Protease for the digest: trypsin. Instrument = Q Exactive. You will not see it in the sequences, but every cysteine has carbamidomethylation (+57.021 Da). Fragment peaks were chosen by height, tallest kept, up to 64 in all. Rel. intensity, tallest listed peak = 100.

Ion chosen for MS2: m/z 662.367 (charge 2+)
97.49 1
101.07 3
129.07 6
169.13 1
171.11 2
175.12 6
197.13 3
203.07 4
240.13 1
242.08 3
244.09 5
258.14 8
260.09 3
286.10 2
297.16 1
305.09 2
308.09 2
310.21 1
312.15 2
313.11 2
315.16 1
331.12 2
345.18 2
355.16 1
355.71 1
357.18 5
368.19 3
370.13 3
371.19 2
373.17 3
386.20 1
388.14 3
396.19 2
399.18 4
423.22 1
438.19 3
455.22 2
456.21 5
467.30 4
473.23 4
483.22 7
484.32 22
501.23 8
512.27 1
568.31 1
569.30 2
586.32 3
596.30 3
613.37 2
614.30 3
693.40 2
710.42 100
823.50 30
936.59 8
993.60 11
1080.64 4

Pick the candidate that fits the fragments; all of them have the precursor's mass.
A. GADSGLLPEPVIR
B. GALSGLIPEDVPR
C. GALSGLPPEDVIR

It is A, GADSGLLPEPVIR. How many b and y ions does each candidate match? 14 for A, 3 for B and 4 for C.

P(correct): 0.99
Fragment annotation: 101.07 [a2], 129.07 [b2], 169.13 [internal PV-CO], 171.11 [internal GL], 175.12 [y1], 197.13 [internal PV], 203.07 [internal DS], 240.13 [internal SGL-H2O], 242.08 [internal DSG-H2O], 244.09 [b3], 258.14 [internal SGL], 260.09 [internal DSG], 310.21 [internal PVI], 313.11 [b4-H2O], 331.12 [b4], 355.71 [y6++], 370.13 [b5-H2O], 373.17 [internal DSGL], 388.14 [b5], 423.22 [internal PEPV], 467.30 [y4-NH3], 473.23 [a6], 483.22 [b6-H2O], 484.32 [y4], 501.23 [b6], 596.30 [b7-H2O], 613.37 [y5], 693.40 [y6-NH3], 710.42 [y6], 823.50 [y7], 936.59 [y8], 993.60 [y9], 1080.64 [y10]